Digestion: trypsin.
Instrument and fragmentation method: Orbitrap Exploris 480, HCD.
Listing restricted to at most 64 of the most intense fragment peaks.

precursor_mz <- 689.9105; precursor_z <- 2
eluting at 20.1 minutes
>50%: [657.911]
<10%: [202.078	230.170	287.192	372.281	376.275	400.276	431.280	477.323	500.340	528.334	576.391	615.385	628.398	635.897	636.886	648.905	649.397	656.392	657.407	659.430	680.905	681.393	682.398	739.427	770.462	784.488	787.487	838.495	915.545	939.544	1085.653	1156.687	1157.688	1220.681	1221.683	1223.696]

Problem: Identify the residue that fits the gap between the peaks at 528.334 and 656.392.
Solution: With a residue mass of 128.059, glutamine (Q) matches the gap of 128.058.

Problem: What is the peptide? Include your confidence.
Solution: (tmt)-GIQQM(ox)VTK(tmt)
Probability: 0.99
Could also be: none

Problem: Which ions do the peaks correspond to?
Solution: 376.28 [y1], 477.32 [y2], 576.39 [y3], 287.19 [b1], 400.28 [b2], 528.33 [b3], 656.39 [b4], 659.43 [y4-CH4SO], 787.49 [y5-CH4SO], 915.55 [y6-CH4SO], 739.43 [b5-CH4SO], 838.50 [b6-CH4SO], 939.54 [b7-CH4SO], 372.28 [a2], 500.34 [a3], 628.40 [a4], 657.91 [prec-CH4SO++], 680.91 [prec-H2O++], 681.39 [prec-NH3++], 230.17 [tag ion]

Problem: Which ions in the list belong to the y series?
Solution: y1, y2 and y3.